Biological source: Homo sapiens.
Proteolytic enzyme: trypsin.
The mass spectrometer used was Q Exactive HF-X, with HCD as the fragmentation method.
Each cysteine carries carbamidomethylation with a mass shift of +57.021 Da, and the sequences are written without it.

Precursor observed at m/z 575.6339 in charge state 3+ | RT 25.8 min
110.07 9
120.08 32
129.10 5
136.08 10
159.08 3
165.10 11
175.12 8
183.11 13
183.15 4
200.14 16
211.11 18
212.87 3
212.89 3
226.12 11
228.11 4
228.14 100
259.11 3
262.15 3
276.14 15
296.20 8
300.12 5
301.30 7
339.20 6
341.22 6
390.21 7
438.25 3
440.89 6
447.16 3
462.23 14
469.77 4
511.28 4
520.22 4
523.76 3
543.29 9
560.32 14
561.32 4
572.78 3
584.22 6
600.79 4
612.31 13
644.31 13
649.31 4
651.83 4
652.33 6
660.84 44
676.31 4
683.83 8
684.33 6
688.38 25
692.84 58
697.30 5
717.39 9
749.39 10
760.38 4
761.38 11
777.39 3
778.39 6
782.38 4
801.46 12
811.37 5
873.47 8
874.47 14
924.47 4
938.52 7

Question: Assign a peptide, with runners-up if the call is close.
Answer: LNLPSDM[+15.9949]HIQGLQSR, 99%

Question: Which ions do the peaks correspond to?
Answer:
mz,ion
110.07,Imm-H
175.12,y(1)
200.14,a(2)
211.11,b(2)-NH3
228.14,b(2)
262.15,y(2)
300.12,PSD internal
341.22,b(3)
390.21,y(3)
447.16,PSDM[+15.9949] internal
462.23,y(12)+++
469.77,y(8)++
511.28,y(9)-CH4SO++
543.29,y(9)++
560.32,y(5)
584.22,PSDM[+15.9949]H internal
600.79,y(10)++
612.31,y(11)-CH4SO++
644.31,y(11)++
660.84,y(12)-CH4SO++
683.83,y(12)-H2O++
684.33,y(12)-NH3++
688.38,y(6)
692.84,y(12)++
697.30,PSDM[+15.9949]HI internal
749.39,y(13)++
801.46,y(7)
938.52,y(8)